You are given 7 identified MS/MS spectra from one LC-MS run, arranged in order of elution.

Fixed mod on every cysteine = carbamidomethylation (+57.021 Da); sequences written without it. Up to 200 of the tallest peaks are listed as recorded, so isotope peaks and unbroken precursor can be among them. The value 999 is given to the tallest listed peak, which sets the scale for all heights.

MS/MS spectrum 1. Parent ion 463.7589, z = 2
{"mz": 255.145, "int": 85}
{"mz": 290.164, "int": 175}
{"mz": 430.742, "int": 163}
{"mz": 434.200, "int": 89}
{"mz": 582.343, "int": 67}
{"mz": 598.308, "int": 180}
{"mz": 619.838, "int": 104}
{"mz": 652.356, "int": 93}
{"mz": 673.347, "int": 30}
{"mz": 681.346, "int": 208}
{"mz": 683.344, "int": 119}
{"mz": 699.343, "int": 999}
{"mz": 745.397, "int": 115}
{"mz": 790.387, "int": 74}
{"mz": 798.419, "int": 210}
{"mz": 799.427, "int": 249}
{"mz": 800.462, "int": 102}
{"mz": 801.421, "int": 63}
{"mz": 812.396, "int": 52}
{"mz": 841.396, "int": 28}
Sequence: KVTFFER
Match confidence: firm
Precursor error: +1.2 ppm | Explained intensity: 53% | Backbone bonds with an ion: 3 of 6 | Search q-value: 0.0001
Assigned peaks: 434.200 = y3-17, 598.308 = y4, 681.346 = y5-18, 699.343 = y5, 798.419 = y6

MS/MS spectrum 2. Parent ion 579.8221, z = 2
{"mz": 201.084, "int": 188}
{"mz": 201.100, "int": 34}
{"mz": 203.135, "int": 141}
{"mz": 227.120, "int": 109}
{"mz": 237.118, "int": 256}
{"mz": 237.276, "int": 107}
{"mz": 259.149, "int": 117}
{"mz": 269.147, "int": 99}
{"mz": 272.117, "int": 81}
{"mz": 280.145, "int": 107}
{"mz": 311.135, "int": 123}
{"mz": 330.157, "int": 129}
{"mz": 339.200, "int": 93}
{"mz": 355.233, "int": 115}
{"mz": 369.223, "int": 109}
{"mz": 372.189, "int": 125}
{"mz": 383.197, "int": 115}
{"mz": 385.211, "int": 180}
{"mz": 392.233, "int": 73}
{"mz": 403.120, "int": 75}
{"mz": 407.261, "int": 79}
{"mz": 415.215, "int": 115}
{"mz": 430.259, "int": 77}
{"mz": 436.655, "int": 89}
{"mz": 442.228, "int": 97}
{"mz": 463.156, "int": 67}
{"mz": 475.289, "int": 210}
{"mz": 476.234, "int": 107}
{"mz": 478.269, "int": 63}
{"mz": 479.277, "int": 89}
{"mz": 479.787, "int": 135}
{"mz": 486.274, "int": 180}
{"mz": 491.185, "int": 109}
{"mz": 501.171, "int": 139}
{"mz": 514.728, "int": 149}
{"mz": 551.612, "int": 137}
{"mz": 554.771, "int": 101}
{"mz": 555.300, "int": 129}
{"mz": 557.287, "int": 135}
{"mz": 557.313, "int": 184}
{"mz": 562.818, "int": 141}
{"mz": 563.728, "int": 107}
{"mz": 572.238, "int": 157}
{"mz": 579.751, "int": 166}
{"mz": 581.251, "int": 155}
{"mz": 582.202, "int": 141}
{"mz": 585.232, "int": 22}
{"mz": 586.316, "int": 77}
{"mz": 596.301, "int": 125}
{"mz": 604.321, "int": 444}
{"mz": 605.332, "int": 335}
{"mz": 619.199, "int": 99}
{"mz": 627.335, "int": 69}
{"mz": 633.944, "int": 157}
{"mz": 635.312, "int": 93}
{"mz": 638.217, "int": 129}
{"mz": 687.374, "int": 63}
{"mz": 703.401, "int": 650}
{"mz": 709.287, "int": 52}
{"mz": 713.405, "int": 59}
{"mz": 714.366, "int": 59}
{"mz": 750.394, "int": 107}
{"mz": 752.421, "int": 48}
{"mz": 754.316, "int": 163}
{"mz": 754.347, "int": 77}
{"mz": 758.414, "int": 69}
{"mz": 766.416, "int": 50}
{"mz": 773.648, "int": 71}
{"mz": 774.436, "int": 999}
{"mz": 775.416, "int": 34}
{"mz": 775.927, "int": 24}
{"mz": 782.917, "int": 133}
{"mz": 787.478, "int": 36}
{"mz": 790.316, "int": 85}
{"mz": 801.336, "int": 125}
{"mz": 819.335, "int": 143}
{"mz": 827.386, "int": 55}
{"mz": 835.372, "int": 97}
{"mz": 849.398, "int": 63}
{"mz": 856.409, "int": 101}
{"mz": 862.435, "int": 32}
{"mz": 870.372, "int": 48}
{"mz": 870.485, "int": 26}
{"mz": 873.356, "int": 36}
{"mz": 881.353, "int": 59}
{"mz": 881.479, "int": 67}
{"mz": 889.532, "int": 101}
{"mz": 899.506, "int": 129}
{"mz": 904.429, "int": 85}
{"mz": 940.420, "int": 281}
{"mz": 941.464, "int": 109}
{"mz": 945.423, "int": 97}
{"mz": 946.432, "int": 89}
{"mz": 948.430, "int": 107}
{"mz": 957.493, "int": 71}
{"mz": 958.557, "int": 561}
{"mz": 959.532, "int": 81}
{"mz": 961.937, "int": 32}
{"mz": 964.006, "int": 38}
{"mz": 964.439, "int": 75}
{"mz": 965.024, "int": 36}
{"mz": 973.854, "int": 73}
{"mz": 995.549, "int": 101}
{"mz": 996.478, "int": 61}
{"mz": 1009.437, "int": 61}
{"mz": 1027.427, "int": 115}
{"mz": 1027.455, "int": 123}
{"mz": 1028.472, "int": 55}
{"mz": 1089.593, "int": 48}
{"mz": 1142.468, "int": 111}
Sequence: AEALAVELTNK
Match confidence: firm
Precursor error: +0.4 ppm | Explained intensity: 27% | Backbone bonds with an ion: 5 of 10 | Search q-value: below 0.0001
Assigned peaks: 201.084 = b2, 355.233 = int ALAV, 385.211 = b4, 475.289 = y4, 479.787 = y9^2, 586.316 = y5-18, 604.321 = y5, 703.401 = y6, 774.436 = y7, 870.485 = y8-17, 958.557 = y9

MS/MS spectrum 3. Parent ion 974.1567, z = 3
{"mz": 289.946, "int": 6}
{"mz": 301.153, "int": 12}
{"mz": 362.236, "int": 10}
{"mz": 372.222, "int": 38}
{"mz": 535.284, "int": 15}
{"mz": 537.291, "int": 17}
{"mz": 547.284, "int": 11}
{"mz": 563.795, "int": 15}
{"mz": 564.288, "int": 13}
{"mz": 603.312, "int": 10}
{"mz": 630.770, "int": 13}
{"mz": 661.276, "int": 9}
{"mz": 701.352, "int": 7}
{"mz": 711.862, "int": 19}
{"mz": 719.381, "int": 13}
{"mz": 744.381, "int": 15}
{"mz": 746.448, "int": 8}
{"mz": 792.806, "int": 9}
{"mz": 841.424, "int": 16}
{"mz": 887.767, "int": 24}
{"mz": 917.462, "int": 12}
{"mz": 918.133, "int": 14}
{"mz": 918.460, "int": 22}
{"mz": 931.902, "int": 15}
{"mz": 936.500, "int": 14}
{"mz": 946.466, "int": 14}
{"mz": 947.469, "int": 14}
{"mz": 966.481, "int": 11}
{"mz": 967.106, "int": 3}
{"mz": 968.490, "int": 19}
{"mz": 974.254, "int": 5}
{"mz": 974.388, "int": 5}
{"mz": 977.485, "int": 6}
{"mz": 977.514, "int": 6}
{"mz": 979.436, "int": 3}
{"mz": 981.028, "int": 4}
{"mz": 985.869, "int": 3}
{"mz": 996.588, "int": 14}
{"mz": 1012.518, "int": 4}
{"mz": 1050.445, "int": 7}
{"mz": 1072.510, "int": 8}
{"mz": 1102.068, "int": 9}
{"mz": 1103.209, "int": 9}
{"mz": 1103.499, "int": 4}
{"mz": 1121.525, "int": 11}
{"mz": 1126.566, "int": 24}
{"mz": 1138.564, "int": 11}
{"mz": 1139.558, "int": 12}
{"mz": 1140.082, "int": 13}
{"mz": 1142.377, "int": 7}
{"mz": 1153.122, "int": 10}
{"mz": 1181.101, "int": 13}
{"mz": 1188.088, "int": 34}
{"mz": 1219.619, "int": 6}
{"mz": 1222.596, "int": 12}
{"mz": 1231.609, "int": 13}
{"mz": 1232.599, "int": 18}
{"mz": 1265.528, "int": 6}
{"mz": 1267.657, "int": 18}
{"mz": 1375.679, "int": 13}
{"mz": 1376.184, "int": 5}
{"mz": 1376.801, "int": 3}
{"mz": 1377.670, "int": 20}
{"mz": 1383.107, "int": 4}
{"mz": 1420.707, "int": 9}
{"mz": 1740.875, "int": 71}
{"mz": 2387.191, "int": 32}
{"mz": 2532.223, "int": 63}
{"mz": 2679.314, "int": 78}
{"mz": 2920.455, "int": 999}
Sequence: AVAFASTAESDKQLVFENPKHDYPQK
Match confidence: good
Precursor error: +2.7 ppm | Explained intensity: 66% | Backbone bonds with an ion: 9 of 25 | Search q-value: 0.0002
Assigned peaks: 372.222 = y3, 535.284 = y4, 547.284 = b6, 563.795 = y9^2, 701.352 = b8-18, 719.381 = b8, 946.466 = b18-17^2, 968.490 = parent-17^3, 1012.518 = y8, 1126.566 = y9, 1222.596 = y21-17^2, 1375.679 = y24^2, 1376.184 = y24^2 M+1, 2532.223 = y22, 2679.314 = y23, 2920.455 = parent

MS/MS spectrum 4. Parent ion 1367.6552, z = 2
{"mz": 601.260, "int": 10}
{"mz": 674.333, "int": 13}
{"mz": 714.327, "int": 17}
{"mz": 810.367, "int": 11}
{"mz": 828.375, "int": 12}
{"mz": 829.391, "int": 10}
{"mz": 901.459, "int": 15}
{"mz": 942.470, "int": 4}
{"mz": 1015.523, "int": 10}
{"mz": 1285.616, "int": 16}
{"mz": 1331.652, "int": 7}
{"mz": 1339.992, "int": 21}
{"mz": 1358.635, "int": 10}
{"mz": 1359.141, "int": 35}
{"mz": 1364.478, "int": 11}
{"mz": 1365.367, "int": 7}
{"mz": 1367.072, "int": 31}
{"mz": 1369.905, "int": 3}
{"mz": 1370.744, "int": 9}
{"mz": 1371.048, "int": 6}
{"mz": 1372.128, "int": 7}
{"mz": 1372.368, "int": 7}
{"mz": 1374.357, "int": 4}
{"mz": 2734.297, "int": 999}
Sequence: INDSGNINLDANYTDVNLNDGQNIK
Match confidence: good
Precursor error: +4.3 ppm | Explained intensity: 10% | Backbone bonds with an ion: 6 of 24 | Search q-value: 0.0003
Assigned peaks: 601.260 = b6, 674.333 = y6, 714.327 = b7, 810.367 = b8-18, 828.375 = b8, 901.459 = y8, 1015.523 = y9, 1358.635 = parent-18^2, 1359.141 = parent-17^2

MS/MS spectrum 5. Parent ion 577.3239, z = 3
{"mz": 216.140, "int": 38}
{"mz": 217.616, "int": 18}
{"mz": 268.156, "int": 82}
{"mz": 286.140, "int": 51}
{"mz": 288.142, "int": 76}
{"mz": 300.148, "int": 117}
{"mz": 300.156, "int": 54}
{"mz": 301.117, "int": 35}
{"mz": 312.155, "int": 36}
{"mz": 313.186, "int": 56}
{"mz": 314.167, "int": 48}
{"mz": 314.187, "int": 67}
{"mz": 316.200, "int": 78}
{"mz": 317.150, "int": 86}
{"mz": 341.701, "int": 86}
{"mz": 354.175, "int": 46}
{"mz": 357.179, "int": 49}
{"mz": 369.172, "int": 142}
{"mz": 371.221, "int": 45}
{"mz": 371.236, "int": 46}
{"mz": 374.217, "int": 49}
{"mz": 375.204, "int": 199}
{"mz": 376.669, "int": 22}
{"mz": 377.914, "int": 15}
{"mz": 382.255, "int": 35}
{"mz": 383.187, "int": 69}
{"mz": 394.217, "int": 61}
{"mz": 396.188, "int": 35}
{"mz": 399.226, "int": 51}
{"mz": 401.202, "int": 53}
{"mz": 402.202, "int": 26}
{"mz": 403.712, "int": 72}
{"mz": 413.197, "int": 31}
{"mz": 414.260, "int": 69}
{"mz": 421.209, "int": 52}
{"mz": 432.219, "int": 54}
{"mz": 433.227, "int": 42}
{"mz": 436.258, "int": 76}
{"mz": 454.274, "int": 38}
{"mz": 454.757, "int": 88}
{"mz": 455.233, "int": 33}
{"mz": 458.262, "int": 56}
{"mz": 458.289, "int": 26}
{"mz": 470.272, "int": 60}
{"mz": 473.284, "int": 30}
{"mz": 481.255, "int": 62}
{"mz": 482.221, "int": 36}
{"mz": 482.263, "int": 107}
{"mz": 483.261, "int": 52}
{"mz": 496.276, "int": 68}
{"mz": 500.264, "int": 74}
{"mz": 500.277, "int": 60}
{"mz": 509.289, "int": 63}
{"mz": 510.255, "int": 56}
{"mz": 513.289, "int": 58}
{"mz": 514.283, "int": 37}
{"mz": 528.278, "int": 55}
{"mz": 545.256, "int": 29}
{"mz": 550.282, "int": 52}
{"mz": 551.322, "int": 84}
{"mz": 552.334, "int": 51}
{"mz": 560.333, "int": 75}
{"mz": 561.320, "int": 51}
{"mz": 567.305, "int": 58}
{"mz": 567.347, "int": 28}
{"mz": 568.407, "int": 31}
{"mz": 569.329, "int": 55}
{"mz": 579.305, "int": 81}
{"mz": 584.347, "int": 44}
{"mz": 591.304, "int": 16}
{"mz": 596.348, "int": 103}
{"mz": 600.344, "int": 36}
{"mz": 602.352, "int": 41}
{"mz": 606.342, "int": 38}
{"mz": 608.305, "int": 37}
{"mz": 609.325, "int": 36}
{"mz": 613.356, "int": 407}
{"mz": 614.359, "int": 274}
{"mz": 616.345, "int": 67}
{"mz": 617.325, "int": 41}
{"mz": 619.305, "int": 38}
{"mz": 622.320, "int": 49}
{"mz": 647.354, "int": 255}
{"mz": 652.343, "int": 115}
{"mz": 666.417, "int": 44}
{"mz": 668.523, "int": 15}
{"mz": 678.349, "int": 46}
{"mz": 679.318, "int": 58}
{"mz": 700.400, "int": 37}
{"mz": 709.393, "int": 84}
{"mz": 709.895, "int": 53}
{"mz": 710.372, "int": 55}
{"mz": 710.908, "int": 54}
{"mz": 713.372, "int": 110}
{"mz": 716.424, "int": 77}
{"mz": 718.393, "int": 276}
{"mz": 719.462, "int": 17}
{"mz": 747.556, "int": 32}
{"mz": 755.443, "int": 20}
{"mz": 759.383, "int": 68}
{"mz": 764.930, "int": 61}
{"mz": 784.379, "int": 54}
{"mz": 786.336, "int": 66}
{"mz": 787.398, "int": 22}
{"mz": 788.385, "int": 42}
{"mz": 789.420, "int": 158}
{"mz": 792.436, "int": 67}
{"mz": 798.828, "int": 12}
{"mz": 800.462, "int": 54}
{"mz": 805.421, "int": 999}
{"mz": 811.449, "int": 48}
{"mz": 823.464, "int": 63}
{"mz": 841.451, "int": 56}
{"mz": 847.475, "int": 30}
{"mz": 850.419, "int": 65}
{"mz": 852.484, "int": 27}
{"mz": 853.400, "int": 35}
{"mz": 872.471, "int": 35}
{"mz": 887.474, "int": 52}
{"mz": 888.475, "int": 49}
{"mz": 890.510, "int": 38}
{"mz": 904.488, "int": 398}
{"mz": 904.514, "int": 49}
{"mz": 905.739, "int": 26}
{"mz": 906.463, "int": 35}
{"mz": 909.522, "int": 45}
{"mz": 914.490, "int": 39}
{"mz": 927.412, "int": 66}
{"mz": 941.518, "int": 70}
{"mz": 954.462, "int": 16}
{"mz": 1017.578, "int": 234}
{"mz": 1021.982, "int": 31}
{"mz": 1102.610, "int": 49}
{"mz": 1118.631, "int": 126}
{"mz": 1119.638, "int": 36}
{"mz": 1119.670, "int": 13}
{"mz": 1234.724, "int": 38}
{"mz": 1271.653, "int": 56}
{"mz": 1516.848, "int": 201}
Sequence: NVVDAITLVSASGKPMK
Match confidence: firm
Precursor error: +3.2 ppm | Explained intensity: 38% | Backbone bonds with an ion: 12 of 16 | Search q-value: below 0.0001
Assigned peaks: 286.140 = int VDA, 300.156 = int DAI, 313.186 = b3, 375.204 = y3, 394.217 = y8-18^2, 399.226 = int VDAI, 401.202 = int DAIT, 402.202 = int DAIT M+1, 482.221 = b5-17, 500.277 = y10-18^2, 509.289 = y10^2, 560.333 = y5, 616.345 = y12^2, 647.354 = y6, 709.393 = y14^2, 709.895 = y14^2 M+1, 713.372 = b7, 718.393 = y7, 787.398 = y8-18, 788.385 = y8-17, 792.436 = b16^2, 805.421 = y8, 887.474 = y9-17, 888.475 = y9-17 M+1, 904.488 = y9, 1017.578 = y10, 1118.631 = y11, 1119.638 = y11 M+1, 1516.848 = y15

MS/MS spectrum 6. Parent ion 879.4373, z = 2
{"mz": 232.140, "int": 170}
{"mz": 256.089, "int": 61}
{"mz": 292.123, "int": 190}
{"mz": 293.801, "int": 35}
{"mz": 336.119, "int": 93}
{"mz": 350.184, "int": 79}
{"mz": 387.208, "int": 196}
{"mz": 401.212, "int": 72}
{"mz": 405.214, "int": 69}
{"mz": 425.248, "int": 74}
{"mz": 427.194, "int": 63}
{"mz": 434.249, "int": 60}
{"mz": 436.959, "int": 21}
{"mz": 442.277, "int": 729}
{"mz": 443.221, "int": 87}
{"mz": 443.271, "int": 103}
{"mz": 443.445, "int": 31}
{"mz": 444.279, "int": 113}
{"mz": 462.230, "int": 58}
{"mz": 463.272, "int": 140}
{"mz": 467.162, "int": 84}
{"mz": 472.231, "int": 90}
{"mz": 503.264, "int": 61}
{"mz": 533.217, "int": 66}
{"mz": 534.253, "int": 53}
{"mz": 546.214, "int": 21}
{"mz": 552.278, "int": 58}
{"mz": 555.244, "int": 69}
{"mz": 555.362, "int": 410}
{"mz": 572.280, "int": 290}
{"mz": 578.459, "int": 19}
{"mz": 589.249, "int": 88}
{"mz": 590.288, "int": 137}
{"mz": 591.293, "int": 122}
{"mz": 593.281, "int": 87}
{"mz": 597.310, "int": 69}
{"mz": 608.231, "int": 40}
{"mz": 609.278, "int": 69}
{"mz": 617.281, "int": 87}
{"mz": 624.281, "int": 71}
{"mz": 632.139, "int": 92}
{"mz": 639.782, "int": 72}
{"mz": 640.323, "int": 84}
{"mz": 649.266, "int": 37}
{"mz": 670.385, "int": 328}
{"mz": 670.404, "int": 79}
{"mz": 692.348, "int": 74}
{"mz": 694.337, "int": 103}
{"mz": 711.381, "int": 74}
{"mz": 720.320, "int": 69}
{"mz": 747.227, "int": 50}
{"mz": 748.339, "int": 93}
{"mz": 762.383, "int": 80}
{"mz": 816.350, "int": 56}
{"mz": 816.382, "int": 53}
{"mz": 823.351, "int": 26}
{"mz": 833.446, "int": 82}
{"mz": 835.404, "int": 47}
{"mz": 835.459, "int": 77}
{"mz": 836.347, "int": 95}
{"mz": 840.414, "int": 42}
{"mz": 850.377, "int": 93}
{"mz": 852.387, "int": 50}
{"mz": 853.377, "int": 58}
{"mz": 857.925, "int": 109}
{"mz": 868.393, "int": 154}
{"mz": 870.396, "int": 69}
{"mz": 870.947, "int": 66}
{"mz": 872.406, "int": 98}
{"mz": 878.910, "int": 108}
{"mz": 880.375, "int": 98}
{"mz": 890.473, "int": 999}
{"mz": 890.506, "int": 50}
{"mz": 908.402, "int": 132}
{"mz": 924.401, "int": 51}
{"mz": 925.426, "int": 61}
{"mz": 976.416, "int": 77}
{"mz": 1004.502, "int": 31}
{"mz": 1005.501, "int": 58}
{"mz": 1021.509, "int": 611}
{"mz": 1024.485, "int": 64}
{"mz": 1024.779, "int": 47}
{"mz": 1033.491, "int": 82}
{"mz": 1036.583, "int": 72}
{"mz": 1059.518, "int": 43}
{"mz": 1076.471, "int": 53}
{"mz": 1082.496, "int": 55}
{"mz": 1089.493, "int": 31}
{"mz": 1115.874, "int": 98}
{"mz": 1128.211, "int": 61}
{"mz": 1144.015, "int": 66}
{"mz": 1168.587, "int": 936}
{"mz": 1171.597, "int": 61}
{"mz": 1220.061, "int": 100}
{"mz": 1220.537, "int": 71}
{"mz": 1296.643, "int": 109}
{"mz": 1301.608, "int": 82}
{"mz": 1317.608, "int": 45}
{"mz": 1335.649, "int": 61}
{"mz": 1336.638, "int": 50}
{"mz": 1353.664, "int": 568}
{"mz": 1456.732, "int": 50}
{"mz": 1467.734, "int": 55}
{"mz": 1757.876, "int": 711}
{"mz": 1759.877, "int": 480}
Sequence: SFGLGQFMGYDLPIGR
Match confidence: firm
Precursor error: -0.4 ppm | Explained intensity: 58% | Backbone bonds with an ion: 12 of 15 | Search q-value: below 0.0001
Assigned peaks: 232.140 = y2, 292.123 = b3, 336.119 = int GYD, 387.208 = b4-18, 405.214 = b4, 425.248 = y4-17, 442.277 = y4, 462.230 = b5, 467.162 = int MGYD, 555.362 = y5, 572.280 = b6-18, 590.288 = b6, 640.323 = y11-17^2, 670.385 = y6, 720.320 = b7-17, 762.383 = y14^2, 833.446 = y7, 850.377 = b8-18, 868.393 = b8, 890.473 = y8, 908.402 = b9-17, 925.426 = b9, 1004.502 = y9-17, 1021.509 = y9, 1168.587 = y10, 1296.643 = y11, 1335.649 = y12-18, 1353.664 = y12, 1757.876 = parent

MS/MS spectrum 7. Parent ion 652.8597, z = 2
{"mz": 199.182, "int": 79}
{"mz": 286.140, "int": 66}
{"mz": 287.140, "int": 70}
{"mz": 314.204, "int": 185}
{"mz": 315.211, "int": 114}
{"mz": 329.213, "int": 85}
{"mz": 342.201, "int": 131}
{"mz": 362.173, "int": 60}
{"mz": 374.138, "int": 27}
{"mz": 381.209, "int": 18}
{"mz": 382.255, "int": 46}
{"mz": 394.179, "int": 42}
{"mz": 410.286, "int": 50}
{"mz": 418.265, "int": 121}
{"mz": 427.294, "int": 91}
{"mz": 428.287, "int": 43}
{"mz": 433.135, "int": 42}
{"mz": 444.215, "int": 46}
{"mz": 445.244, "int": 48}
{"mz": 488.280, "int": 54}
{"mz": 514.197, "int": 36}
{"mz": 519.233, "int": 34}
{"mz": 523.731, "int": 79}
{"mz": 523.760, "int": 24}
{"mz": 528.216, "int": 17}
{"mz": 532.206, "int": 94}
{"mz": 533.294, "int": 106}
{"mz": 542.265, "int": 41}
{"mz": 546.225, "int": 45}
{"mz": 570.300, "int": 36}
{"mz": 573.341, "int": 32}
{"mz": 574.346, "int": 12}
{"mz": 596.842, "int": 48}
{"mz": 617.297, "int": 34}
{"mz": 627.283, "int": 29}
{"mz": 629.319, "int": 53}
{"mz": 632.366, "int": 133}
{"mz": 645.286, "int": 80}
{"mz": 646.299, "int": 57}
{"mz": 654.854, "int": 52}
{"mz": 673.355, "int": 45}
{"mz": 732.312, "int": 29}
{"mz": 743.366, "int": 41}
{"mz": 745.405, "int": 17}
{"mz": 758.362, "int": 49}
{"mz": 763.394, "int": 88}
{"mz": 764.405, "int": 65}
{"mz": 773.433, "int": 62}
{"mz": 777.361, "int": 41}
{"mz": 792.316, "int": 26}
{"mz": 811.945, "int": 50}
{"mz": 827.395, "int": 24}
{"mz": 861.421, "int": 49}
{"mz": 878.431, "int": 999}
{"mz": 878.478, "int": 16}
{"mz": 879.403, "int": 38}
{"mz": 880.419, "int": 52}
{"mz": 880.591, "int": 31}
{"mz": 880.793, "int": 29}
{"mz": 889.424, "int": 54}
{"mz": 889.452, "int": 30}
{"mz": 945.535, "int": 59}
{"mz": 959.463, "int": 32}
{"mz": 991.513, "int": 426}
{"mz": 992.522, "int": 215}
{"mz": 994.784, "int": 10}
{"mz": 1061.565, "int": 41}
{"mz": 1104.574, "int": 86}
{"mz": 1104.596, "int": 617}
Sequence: SIIIDMVDALSK
Match confidence: firm
Precursor error: -0.7 ppm | Explained intensity: 58% | Backbone bonds with an ion: 7 of 11 | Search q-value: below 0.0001
Assigned peaks: 286.140 = int VDA, 314.204 = b3, 329.213 = y3-18, 342.201 = int IID, 418.265 = y4, 427.294 = b4, 533.294 = y5, 632.366 = y6, 673.355 = b6, 745.405 = y7-18, 763.394 = y7, 878.431 = y8, 991.513 = y9, 992.522 = y9 M+1, 1104.596 = y10

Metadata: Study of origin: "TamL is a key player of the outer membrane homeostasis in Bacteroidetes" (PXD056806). Origin (species): Flavobacterium johnsoniae. Sample details: medium: CYE medium. Enzymatic digestion was performed using trypsin. Tandem mass spectra were obtained on timsTOF Pro.